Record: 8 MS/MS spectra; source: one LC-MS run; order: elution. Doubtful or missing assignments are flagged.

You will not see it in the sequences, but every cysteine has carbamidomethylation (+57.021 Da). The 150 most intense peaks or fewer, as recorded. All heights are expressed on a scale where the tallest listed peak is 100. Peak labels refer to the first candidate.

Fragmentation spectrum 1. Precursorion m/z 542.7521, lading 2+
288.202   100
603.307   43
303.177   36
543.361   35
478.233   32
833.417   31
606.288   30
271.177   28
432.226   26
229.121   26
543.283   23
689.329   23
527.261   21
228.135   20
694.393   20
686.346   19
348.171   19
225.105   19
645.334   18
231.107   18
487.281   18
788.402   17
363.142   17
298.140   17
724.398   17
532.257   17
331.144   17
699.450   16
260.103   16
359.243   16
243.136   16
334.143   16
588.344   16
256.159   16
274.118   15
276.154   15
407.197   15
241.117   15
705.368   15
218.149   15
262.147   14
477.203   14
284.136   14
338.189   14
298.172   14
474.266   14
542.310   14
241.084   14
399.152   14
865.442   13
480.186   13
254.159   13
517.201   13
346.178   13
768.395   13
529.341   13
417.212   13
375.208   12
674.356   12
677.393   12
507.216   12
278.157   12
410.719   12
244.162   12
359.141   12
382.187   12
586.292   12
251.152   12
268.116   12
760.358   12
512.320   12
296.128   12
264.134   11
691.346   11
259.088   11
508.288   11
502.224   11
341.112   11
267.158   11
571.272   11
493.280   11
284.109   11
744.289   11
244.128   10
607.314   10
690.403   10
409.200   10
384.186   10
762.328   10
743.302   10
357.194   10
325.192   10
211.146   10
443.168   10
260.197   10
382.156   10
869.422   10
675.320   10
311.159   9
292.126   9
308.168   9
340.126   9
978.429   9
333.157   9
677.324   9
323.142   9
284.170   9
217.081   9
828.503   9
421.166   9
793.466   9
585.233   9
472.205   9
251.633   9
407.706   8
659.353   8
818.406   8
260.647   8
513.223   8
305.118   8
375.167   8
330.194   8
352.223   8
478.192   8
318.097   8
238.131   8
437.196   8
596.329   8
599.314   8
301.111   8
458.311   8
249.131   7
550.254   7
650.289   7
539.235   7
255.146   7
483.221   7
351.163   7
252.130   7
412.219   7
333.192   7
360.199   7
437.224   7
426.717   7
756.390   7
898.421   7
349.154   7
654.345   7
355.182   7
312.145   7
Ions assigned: 276.15 (y2 +EK); 407.20 (y3 +M); 478.23 (y4 +A); 606.29 (y5 +Q); 705.37 (y6 +V); 217.08 (b2 +DT); 231.11 (y4-NH3(2+))
Putative peptide: DTYVQAMEK 0.90
Monoisotopic mass: 1083.4907 Da; Cleavages seen: 6 of 8; Neutral mass: 1083.490 Da

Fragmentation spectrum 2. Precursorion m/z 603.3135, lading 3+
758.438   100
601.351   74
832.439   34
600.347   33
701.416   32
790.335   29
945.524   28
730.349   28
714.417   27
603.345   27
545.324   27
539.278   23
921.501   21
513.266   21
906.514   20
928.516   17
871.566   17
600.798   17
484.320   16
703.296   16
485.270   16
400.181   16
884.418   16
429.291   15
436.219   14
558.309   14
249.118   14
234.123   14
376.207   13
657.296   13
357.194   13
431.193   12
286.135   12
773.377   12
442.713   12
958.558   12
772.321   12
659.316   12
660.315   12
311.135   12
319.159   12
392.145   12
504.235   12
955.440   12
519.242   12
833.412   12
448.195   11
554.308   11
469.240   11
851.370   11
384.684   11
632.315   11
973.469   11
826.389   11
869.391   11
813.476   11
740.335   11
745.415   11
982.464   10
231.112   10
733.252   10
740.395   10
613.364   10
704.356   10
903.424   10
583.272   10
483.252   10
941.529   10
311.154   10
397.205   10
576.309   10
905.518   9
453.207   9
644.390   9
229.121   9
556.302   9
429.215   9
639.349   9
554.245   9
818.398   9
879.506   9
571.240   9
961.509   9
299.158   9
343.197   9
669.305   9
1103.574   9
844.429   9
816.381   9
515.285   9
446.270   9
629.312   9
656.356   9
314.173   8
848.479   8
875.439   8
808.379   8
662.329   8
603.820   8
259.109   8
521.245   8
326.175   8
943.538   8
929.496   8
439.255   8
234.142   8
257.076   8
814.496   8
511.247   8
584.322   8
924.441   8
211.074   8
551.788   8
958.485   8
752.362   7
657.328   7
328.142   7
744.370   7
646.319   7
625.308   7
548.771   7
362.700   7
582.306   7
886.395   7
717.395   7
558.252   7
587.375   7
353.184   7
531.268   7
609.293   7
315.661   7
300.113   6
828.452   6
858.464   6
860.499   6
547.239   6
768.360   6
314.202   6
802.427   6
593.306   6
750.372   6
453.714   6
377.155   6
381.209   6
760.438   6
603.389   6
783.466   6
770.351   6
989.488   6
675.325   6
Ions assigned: 545.32 (y5); 644.39 (y6 +V); 701.42 (y7 +G); 758.44 (y8 +G); 905.52 (y9 +F); 343.20 (b3 +LTQ); 790.34 (b7); 903.42 (b8 +L); 558.31 (y11-H2O(2+)); 326.18 (b3-NH3); 657.30 (b6-H2O); 772.32 (b7-H2O); 886.40 (b8-NH3)
Putative peptide: LTQMNSDLFGGVDAIVK 0.90
Monoisotopic mass: 1806.9186 Da; Cleavages seen: 7 of 16; Neutral mass: 1806.919 Da

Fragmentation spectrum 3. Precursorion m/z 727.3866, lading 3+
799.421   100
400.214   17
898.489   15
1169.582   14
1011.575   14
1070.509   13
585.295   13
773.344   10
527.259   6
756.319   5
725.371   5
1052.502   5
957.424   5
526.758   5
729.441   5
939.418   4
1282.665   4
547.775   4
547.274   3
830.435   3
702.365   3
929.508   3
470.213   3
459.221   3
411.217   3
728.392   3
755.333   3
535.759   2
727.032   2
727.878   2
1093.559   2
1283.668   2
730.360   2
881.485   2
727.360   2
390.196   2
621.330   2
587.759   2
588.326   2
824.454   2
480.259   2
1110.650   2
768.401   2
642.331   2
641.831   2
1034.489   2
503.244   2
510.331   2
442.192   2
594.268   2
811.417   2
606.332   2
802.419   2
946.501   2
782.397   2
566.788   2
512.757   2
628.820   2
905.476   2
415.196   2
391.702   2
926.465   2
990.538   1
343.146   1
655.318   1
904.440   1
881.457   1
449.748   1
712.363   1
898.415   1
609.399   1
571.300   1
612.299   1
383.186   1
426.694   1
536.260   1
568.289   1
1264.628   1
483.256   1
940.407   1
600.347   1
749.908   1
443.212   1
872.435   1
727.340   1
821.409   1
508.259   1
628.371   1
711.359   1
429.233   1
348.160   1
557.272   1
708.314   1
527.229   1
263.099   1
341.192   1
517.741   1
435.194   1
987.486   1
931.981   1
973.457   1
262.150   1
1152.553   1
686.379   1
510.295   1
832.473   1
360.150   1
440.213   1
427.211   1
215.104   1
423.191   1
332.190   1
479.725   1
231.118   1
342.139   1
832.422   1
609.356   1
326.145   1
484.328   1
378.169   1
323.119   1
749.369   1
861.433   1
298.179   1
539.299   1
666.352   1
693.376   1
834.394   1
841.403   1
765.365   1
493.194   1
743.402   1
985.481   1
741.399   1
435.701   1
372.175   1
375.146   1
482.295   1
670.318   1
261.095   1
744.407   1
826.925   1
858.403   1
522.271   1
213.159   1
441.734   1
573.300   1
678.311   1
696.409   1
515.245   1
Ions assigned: 588.33 (y4); 702.37 (y5 +N); 799.42 (y6 +P); 400.21 (y6(2+)); 898.49 (y7 +V); 449.75 (y7(2+)); 1011.58 (y8 +L); 1110.65 (y9 +V); 360.15 (b4); 459.22 (b5 +V); 773.34 (b8 +ENA); 957.42 (b10 +PS); 1070.51 (b11 +L); 1169.58 (b12 +V); 1282.67 (b13 +L); 571.30 (y4-NH3); 782.40 (y6-NH3); 391.70 (y6-NH3(2+)); 881.46 (y7-NH3); 342.14 (b4-H2O); 442.19 (b5-NH3); 755.33 (b8-H2O); 756.32 (b8-NH3); 939.42 (b10-H2O); 940.41 (b10-NH3); 1052.50 (b11-H2O); 1152.55 (b12-NH3); 213.16 (int LV); 298.18 (int PSL); 326.15 (int PNN); 510.33 (int PSLVL); 609.40 (int PSLVLV); 1283.67 (b13+i)
Putative peptide: SGSQVENAPSLVLVPNNWLR 0.99
Monoisotopic mass: 2179.1386 Da; Cleavages seen: 10 of 19; Neutral mass: 2179.138 Da

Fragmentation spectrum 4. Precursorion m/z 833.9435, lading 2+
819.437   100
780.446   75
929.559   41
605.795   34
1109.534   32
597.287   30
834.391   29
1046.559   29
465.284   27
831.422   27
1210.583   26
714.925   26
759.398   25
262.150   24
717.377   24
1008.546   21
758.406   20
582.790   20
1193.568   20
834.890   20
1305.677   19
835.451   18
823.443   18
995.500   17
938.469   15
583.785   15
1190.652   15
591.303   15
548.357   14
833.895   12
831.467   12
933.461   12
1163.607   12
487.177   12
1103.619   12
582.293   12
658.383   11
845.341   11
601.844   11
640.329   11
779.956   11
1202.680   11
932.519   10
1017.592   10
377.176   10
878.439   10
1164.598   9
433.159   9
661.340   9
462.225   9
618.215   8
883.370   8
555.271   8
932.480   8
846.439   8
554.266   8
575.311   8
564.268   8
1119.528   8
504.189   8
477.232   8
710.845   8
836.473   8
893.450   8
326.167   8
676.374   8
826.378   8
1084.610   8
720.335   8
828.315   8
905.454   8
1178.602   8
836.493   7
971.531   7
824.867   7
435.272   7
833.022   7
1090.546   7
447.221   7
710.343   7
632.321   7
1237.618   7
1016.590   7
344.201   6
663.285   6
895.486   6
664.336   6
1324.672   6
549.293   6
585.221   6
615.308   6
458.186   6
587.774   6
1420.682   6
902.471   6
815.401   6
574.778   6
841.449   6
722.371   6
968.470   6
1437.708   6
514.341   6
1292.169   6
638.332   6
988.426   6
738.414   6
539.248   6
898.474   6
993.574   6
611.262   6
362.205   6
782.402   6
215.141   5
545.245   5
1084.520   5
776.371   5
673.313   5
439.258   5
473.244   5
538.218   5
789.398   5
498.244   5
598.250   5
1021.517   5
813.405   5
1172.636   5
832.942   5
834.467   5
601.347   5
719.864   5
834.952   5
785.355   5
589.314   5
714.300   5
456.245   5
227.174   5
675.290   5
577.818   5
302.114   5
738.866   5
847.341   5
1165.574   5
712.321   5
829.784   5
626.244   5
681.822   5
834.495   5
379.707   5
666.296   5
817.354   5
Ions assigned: 435.27 (y3 +LFR); 548.36 (y4 +L); 929.56 (y8); 465.28 (y8(2+)); 1016.59 (y9 +S); 1103.62 (y10 +S); 1190.65 (y11 +S); 1305.68 (y12 +D); 215.14 (b2 +LT); 362.21 (b3 +F); 477.23 (b4 +D); 564.27 (b5 +S); 1119.53 (b11); 1172.64 (y11-H2O); 344.20 (b3-H2O); 988.43 (b10-H2O)
Putative peptide: LTFDSSSPNGILLFR 0.90
Monoisotopic mass: 1665.8726 Da; Cleavages seen: 8 of 14; Neutral mass: 1665.872 Da

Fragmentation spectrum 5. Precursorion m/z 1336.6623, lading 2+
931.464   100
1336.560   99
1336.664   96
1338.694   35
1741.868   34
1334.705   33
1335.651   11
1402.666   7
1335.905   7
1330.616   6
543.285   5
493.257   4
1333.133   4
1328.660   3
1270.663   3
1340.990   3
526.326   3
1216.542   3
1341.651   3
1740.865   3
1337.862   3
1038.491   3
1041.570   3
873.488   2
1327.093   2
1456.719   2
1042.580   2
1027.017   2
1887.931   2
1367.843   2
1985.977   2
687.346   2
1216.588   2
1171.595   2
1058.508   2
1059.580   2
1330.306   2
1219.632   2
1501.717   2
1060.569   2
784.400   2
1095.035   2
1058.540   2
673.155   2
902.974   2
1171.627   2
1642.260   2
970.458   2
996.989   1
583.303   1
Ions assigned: 543.29 (y5); 687.35 (y7 +GS); 931.46 (y9 +PF); 1216.59 (y12 +DAV); 1402.67 (y14 +AD); 1501.72 (y15 +V); 1887.93 (y18 +CLI); 526.33 (b5); 1058.51 (b10); 1171.60 (b11 +I); 1270.66 (b12 +V); 1456.72 (b14 +AD); 1741.87 (b17 +DAV); 1985.98 (b19 +PF); 1336.66 (p(2+))
Putative peptide: VVEVVSGDCLIVADDAVPFGSPAAER 0.90
Monoisotopic mass: 2671.3163 Da; Cleavages seen: 9 of 25; Neutral mass: 2671.310 Da

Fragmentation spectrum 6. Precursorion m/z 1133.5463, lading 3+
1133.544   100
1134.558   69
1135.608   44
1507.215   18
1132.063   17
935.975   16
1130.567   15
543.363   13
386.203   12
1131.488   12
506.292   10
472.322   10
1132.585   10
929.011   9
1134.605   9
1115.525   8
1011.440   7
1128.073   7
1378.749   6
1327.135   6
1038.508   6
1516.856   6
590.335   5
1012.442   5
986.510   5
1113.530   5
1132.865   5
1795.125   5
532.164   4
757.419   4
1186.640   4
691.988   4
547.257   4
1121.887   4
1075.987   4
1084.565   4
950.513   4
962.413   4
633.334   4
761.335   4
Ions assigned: 962.41 (y17(2+)); 1507.22 (y27(2+)); 386.20 (b4); 1378.75 (b13); 1133.54 (p(3+))
Putative peptide: SLGQPELLDLLAQPTNEDITMEDADDSRPSK 0.60; alternatively other 0.40
Neutral mass: 3397.617 Da

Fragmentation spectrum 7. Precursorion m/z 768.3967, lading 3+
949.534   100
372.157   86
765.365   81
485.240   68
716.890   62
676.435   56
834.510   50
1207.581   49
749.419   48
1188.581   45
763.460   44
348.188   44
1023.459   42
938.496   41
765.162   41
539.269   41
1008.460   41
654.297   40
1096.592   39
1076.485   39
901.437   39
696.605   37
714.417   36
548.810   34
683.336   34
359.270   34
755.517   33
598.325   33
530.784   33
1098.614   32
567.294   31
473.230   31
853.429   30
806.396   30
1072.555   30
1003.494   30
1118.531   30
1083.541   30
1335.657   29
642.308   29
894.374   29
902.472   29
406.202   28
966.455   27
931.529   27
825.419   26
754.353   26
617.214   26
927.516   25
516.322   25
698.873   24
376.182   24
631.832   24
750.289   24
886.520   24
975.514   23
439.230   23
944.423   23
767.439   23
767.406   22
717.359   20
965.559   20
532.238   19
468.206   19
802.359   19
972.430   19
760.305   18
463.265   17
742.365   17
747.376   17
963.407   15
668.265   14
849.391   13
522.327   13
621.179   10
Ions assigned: 359.27 (y3 +LVK); 676.44 (y6 +FIG); 763.46 (y7 +S); 834.51 (y8 +A); 949.53 (y9 +D); 1096.59 (y10 +F); 548.81 (y10(2+)); 894.37 (b8); 1207.58 (b11 +LSL); 931.53 (y9-H2O); 1076.49 (b10-H2O)
Putative peptide: GNEDHPMLLSLFDASFIGLVK 0.90
Monoisotopic mass: 2302.1668 Da; Cleavages seen: 7 of 20; Neutral mass: 2302.168 Da

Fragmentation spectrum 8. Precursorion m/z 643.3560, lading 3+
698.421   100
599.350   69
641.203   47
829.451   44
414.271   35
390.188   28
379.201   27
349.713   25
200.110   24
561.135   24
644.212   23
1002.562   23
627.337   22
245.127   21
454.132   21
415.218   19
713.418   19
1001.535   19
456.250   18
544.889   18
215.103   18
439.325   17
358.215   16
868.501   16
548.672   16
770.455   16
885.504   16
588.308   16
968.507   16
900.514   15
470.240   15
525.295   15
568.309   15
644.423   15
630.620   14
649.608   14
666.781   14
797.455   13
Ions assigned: 414.27 (y4); 599.35 (y6 +GQ); 698.42 (y7 +V); 349.71 (y7(2+)); 829.45 (y8 +M); 1001.54 (y10 +TA); 215.10 (b2 +DV); 525.30 (y5-NH3); 358.22 (int PFL); 415.22 (int ELTA)
Putative peptide: DVPFLIELTAMVGQPGLK 0.90
Monoisotopic mass: 1927.0489 Da; Cleavages seen: 6 of 17; Neutral mass: 1927.046 Da

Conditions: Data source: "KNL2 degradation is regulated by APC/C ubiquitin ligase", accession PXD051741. The analysed material came from Arabidopsis thaliana. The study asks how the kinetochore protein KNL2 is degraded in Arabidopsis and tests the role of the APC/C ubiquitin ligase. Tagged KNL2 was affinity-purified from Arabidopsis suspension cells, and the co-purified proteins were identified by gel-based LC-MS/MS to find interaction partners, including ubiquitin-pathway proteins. The sample: extract: IgG bead affinity purification, in-gel tryptic digest. The enzyme used for digestion was trypsin. Instrument for these spectra: maXis.